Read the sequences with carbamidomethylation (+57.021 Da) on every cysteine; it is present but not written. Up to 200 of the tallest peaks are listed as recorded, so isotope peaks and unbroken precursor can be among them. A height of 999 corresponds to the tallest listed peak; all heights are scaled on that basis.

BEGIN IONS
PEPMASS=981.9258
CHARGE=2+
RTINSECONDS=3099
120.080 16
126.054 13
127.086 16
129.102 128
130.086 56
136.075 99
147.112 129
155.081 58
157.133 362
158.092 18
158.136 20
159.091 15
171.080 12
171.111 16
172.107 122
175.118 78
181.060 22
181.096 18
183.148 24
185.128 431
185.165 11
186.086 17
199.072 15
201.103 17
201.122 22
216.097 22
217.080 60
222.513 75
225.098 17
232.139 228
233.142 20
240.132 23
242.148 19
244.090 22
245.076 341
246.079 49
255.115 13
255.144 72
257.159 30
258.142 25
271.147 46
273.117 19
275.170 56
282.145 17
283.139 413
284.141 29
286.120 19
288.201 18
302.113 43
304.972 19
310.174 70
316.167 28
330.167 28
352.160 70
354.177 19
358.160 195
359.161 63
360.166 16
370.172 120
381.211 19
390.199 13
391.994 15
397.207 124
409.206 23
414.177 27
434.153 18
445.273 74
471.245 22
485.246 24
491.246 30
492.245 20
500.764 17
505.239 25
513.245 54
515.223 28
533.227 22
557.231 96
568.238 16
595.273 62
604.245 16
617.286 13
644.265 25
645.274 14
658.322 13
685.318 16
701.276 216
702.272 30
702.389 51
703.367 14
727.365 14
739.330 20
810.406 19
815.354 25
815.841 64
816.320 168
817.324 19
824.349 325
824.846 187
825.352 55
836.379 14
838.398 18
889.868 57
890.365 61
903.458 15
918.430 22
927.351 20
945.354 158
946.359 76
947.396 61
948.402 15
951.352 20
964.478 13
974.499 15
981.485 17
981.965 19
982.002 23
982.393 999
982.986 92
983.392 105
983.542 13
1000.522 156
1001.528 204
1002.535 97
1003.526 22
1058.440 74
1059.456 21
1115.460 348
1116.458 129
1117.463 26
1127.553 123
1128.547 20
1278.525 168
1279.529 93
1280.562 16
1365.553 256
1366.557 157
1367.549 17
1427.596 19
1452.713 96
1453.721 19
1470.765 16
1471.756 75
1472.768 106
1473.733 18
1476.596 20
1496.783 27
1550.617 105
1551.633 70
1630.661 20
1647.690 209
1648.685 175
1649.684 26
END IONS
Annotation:
127.09	internal-PG-CO
129.10	y1-H2O
130.09	y1-NH3
136.08	Imm-Y
147.11	y1
155.08	internal-PG
157.13	a2
158.09	internal-GQ-CO
158.14	a2+i
171.11	internal-GL
185.13	b2
186.09	internal-GQ
216.10	internal-QS
217.08	internal-ED-CO
245.08	internal-ED
246.08	internal-ED+i
273.12	internal-GQS
283.14	internal-PGQ
284.14	internal-PGQ+i
286.12	internal-MPG
310.17	y2
316.17	b3
358.16	internal-LED
359.16	internal-LED+i
360.17	internal-LED+2i
370.17	internal-PGQS
397.21	y3
414.18	internal-MPGQ
557.23	y4
644.27	y5
815.84	y15-NH3^2
816.32	y7
817.32	y7+i
824.35	y15^2
824.85	y15^2+i
825.35	y15^2+2i
889.87	y16^2
890.37	y16^2+i
927.35	y8-H2O
945.35	y8
946.36	y8+i
1058.44	y9
1115.46	y10
1116.46	y10+i
1117.46	y10+2i
1278.53	y11
1279.53	y11+i
1365.55	y12
1366.56	y12+i
1367.55	y12+2i
1476.60	y13-NH3
1550.62	y14
1551.63	y14+i
1630.66	y15-NH3
1647.69	y15
1648.69	y15+i
1649.68	y15+2i
Plausible peptides:
1. AIMPGQSYGLEDGSCSYK - 99%
Molecular formula: C83H127N21O30S2; Theoretical neutral mass: 1961.8499 Da; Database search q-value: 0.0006; Observed mass: 1961.837 Da; Specificity: one end was not made by the enzyme; Order not shown by the fragments: A1-I2, G5-Q6, D12-G13

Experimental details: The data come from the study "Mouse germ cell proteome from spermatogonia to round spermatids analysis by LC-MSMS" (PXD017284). organism=Mus musculus. The sample: material: male germ cells; fraction: fraction 1. Digestion enzyme: trypsin. Instrument and fragmentation method: Q Exactive HF, HCD.